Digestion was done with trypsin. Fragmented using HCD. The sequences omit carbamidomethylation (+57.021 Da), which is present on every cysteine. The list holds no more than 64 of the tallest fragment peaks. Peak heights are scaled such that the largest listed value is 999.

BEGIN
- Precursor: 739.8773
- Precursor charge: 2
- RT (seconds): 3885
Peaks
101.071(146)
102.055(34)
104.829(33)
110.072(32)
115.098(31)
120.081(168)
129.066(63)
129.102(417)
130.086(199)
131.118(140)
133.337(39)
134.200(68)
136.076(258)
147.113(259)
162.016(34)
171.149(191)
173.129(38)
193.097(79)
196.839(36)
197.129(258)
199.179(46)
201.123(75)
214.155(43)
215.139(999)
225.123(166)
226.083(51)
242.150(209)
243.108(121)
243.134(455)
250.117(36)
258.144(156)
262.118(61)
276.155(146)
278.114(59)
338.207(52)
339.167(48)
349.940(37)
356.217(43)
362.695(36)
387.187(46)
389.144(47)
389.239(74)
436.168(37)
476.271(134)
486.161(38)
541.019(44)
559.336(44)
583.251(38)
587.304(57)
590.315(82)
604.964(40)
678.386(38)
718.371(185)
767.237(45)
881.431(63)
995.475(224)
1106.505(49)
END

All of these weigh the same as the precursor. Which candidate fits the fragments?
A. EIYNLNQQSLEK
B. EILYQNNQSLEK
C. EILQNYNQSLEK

C, which is EILQNYNQSLEK. Match counts for b and y ions: 5 for A, 7 for B and 9 for C.

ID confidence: near certain, 99%
Annotation:
- y1 +K, 147.11
- y2 +E, 276.16
- y3 +L, 389.24
- y4 +S, 476.27
- y6 +NQ, 718.37
- y7 +Y, 881.43
- y8 +N, 995.48
- b2 +EI, 243.13
- b3 +L, 356.22
- y1-H2O, 129.10
- y1-NH3, 130.09
- y2-H2O, 258.14
- y5-NH3, 587.30
- y9-NH3, 1106.51
- b2-H2O, 225.12
- b3-H2O, 338.21
- a1, 102.06
- a2, 215.14
- int(SL-CO), 173.13
- int(SL), 201.12
- int(LQ-CO), 214.16
- int(LQ), 242.15
- int(QN), 243.11
- int(NY-CO), 250.12
- int(NY), 278.11
- Imm-Q, 101.07
- Imm-Y, 136.08